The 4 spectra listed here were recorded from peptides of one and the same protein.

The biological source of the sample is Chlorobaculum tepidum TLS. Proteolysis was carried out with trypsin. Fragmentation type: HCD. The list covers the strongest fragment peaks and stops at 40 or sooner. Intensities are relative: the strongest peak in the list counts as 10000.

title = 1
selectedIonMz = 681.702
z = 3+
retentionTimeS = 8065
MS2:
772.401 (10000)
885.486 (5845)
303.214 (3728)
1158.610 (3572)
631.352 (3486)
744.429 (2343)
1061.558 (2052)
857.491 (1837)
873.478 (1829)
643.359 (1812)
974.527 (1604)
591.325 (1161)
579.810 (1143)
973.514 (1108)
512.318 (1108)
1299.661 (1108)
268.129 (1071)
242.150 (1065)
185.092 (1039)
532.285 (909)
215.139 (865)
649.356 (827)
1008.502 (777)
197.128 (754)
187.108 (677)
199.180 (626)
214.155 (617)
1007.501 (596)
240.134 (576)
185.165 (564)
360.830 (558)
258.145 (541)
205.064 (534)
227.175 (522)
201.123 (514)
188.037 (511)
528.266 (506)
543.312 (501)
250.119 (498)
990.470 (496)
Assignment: RIELMELPSTEIVNDKR (confident)
Marked peaks:
internal-PS	185.092
y2+	303.214
b4+	512.318
internal-PSTEI	528.266
y4+	532.285
y10++	579.810
y5+	631.352
b5+	643.359
y6+	744.429
b6+	772.401
a7+	857.491
y7+	873.478
b7+	885.486
y8+	974.527
y9+	1061.558
y10+	1158.610
b11+	1299.661

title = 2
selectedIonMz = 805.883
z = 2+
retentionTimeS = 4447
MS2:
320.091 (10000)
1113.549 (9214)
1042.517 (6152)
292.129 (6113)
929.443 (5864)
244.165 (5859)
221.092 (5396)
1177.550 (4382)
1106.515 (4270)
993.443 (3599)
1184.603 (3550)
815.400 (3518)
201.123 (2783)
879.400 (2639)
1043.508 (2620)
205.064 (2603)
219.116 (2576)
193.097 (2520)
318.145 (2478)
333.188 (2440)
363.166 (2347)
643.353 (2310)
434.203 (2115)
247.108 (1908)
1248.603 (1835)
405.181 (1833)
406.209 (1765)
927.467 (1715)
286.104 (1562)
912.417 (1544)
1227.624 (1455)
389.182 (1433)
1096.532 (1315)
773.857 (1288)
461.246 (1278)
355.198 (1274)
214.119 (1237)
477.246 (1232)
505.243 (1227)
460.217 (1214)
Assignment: GYAAAALNGDM[+15.9949]VQSAR (confident)
Marked peaks:
a2+	193.097
internal-AAA	214.119
b2+	221.092
b3+	292.129
internal-GDM[+15.9949]	320.091
y3+	333.188
b4+	363.166
a5+	406.209
b5+	434.203
y4+	461.246
a6+	477.246
b6+	505.243
y6-CH4SO+	643.353
y8-CH4SO+	815.400
y8+	879.400
y9-CH4SO+	929.443
y9+	993.443
y12-CH4SO+	1184.603
y12+	1248.603

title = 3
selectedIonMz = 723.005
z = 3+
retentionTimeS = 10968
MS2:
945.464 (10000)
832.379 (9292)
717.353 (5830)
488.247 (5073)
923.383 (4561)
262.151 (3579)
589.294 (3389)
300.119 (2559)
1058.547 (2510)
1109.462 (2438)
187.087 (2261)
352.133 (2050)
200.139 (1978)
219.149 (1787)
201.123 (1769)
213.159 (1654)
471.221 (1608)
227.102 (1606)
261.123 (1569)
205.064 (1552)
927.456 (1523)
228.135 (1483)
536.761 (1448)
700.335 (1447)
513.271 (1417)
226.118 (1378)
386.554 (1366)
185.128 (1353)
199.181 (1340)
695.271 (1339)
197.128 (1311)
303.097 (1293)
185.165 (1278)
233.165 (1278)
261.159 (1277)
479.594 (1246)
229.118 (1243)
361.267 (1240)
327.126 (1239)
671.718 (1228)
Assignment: M[+15.9949]GFIDDVEWILDQTPESR (confident)
Marked peaks:
internal-ID-CO	201.123
b2+	205.064
internal-PE	227.102
internal-ID	229.118
internal-FI-CO	233.165
internal-FI	261.159
y2+	262.151
b3+	352.133
y4-NH3+	471.221
y4+	488.247
y5+	589.294
b6+	695.271
y6+	717.353
y7+	832.379
b8+	923.383
y8-H2O+	927.456
y8+	945.464
y9+	1058.547
b9+	1109.462

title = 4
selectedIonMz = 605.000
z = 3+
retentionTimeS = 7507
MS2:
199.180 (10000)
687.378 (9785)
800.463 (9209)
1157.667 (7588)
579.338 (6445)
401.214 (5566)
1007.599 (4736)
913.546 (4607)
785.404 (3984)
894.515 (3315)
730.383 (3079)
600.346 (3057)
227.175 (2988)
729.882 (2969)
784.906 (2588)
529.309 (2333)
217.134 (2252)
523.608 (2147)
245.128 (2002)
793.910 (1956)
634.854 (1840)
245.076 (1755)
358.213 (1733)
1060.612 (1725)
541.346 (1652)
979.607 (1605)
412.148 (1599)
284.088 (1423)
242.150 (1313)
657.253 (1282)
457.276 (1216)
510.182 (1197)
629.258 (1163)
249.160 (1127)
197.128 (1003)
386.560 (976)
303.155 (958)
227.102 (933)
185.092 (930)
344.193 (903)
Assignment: LLQGDEPFLLSAKPER (confident)
Marked peaks:
a2+	199.180
internal-PF-CO	217.134
internal-EP	227.102
b2+	227.175
internal-LQ	242.150
internal-DE	245.076
internal-PF	245.128
y6++	344.193
internal-PFL	358.213
y3+	401.214
y8++	457.276
y4+	529.309
y10++	579.338
y5+	600.346
y11-H2O++	634.854
y6+	687.378
y13++	729.882
y13++ iso1	730.383
y14-H2O++	784.906
y14-NH3++	785.404
y14++	793.910
y7+	800.463
y8+	913.546
y9+	1060.612
y10+	1157.667

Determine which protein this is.
ATP-dependent RNA helicase DeaD (deaD-1, Q8KET5).

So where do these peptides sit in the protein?
MGFIDDVEWILDQTPESR (185-202), GYAAAALNGDMVQSAR (290-305), RIELMELPSTEIVNDKR (388-404), LLQGDEPFLLSAKPER (449-464).

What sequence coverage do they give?
Together they cover 67 out of 657 residues (10%).